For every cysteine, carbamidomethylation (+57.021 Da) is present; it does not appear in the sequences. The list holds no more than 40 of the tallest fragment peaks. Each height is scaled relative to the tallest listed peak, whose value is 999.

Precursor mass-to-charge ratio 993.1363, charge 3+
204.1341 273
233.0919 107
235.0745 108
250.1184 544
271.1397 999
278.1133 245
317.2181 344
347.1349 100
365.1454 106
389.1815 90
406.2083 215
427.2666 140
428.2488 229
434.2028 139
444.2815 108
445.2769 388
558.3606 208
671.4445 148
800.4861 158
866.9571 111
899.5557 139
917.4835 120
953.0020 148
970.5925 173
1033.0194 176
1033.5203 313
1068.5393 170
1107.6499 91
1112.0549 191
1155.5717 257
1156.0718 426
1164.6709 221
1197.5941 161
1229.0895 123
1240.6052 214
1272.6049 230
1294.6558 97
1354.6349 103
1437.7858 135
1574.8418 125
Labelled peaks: 204.1341 y2 +GK, 317.2181 y3 +L, 445.2769 y4 +Q, 558.3606 y5 +I, 671.4445 y6 +L, 800.4861 y7 +E, 899.5557 y8 +V, 970.5925 y9 +A, 1107.6499 y10 +H, 1164.6709 y11 +G, 1437.7858 y13 +CI, 1574.8418 y14 +H, 866.9571 y16 2+ +SA, 917.4835 y17 2+ +T, 953.0020 y18 2+ +A, 1033.0194 y19 2+ +C, 1068.5393 y20 2+ +A, 1112.0549 y21 2+ +S, 1155.5717 y22 2+ +S, 1229.0895 y23 2+ +M[+15.9949], 1272.6049 y24 2+ +S, 271.1397 b3 +GVN, 434.2028 b4 +Y, 427.2666 y4-H2O, 428.2488 y4-NH3, 1240.6052 y24-CH4SO 2+, 406.2083 a4, 235.0745 SM[+15.9949] internal, 250.1184 NY-CO internal, 278.1133 NY internal, 347.1349 NYS-H2O internal, 365.1454 NYS internal, 1033.5203 y19 2+ isotope, 1156.0718 y22 2+ isotope
Call: GVNYSM[+15.9949]SSACATSAHCIGHAVELIQLGK (secure, 99%)
Molecular formula: C124H201N37O42S3 | Calculated monoisotopic mass: 2976.3892 Da | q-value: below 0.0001 | Precursor neutral mass: 2976.387 Da | Order not fixed by the main ion series: G1-N3, S13-A14, C16-I17, G27-K28

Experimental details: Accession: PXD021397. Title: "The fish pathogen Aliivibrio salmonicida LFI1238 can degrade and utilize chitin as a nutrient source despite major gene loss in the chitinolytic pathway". This sample is of Aliivibrio salmonicida LFI1238 origin. Sample conditions: strain: LFI1238; medium: minimal medium with 1% beta-chitin as sole carbon source; time: mid-exponential phase. The digest was prepared with trypsin. Acquisition details: instrument Q Exactive, fragmentation HCD.